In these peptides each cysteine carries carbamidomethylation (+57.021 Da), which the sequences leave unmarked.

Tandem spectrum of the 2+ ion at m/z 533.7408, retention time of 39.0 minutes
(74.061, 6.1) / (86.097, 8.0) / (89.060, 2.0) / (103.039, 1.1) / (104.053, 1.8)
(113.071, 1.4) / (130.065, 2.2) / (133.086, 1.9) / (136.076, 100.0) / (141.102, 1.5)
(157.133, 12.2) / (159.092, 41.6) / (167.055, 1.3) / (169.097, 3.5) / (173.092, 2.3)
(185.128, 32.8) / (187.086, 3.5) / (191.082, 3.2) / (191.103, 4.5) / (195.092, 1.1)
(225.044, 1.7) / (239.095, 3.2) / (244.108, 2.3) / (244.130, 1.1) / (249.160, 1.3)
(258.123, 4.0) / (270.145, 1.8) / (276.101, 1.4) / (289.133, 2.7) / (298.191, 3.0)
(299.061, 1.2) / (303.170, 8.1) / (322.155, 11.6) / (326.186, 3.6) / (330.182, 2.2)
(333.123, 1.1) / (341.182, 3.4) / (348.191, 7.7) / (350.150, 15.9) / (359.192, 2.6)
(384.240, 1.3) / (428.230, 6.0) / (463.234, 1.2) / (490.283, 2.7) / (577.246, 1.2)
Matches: {"GMM[+15.9949]QLMPATA": "40%", "GM[+15.9949]MQLMPATA": "30%"}
The site of the modification is ambiguous.
Precursor neutral mass: 1065.467 Da
Annotated peaks under the best match: y2 +TA at 191.10; y4 +PA at 359.19; b5 at 577.25; y2-H2O at 173.09; y3-H2O at 244.13; y4-H2O at 341.18; immonium T at 74.06; immonium L/I at 86.10; immonium M at 104.05

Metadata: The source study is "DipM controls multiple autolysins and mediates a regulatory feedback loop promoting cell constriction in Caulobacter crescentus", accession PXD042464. Taxonomy: Caulobacter vibrioides. Sample details: strain: NA1000 derivative; material: cells; extract: anti-FLAG co-immunoprecipitation after formaldehyde crosslinking. Cleavage enzyme: trypsin. Fragmentation by HCD; spectra measured on Q Exactive Plus.